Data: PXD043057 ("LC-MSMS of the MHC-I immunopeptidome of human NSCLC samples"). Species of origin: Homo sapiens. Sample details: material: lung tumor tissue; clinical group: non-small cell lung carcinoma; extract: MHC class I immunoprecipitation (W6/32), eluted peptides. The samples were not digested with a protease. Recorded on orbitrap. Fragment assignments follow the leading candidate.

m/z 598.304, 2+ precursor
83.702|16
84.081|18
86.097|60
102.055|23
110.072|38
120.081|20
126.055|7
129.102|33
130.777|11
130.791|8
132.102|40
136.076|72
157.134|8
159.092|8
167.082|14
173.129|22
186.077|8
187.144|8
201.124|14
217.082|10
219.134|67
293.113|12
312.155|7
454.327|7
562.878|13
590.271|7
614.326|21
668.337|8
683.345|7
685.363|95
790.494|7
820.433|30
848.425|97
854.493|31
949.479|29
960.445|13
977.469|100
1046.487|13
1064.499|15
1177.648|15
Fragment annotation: b8 at 977.469 | b7 at 848.425 | b6 at 685.363 | immonium Y at 136.076 | y2 at 219.134 | immonium L/I at 86.097 | y1 at 132.102 | a7 at 820.433 | a8 at 949.479 | immonium E at 102.055 | b5 at 614.326 | b9 at 1064.499 | y2-H2O at 201.124 | b8-NH3 at 960.445 | b9-H2O at 1046.487 | internal-YE at 293.113 | internal-SE at 217.082 | b6-NH3 at 668.337
Putative IDs:
#1 QRISEAYESL - 99%
Modifications: none; Formula: C51H82N14O19; Share of listed intensity explained: 70%; Neutral mass: 1194.593 Da; Stretches of unproven order: Q1-E5